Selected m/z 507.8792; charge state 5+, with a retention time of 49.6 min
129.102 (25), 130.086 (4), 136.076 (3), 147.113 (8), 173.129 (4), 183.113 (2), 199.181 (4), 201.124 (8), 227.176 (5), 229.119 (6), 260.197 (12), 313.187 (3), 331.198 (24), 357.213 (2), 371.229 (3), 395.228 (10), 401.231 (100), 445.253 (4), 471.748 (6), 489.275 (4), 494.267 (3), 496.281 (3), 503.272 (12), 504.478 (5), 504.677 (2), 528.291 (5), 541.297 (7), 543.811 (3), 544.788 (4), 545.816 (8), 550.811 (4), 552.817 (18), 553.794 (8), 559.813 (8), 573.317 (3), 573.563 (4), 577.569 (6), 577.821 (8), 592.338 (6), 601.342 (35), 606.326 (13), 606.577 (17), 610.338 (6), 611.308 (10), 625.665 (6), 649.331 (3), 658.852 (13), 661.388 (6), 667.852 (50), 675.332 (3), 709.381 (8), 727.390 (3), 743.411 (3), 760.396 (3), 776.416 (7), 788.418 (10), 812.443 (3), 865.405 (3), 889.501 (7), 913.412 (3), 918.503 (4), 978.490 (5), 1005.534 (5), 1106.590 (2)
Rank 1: LDKIRYESLTDPSKLDSGKELK (confidence 99%)
Formula: C111H187N29O38; Monoisotopic mass: 2534.3592 Da; Mass error: +0.2 ppm; Bonds covered: 13 of 21
Fragment ions: y1+ 147.113, y2+ 260.197, y6+ 661.388, y6++ 331.198, y7+ 776.416, y8+ 889.501, y8++ 445.253, y10++ 552.817, y11++ 601.342, y11+++ 401.231, y12++ 658.852, y13++ 709.381, b2+ 229.119, b3+ 357.213, b7+ 918.503, b8+ 1005.534, b8++ 503.272, b9++ 559.813, b10++ 610.338, b11++ 667.852, b16+++ 625.665, y1-H2O+ 129.102, y1-NH3+ 130.086, y3-H2O+ 371.229, y10-H2O++ 543.811, y11-H2O++ 592.338, b8-H2O++ 494.267, b9-H2O++ 550.811, a2+ 201.124, precursor-NH3^5 504.478, int. PSK 313.187, int. PSKLD 541.297, imm Y 136.076, precursor-NH3^5 isotope 504.677

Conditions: The sample was sourced from Homo sapiens. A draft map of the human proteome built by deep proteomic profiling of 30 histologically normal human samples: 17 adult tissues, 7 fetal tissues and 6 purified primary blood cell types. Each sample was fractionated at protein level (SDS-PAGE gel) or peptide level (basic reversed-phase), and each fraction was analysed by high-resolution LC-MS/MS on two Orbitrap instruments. Sample conditions: clinical group: histologically normal; time: fetal; material: liver; extract: basic reversed-phase peptide fractionation; method: basic reversed-phase fractionation, LTQ Orbitrap Elite; fraction: 10. Fragmentation = HCD.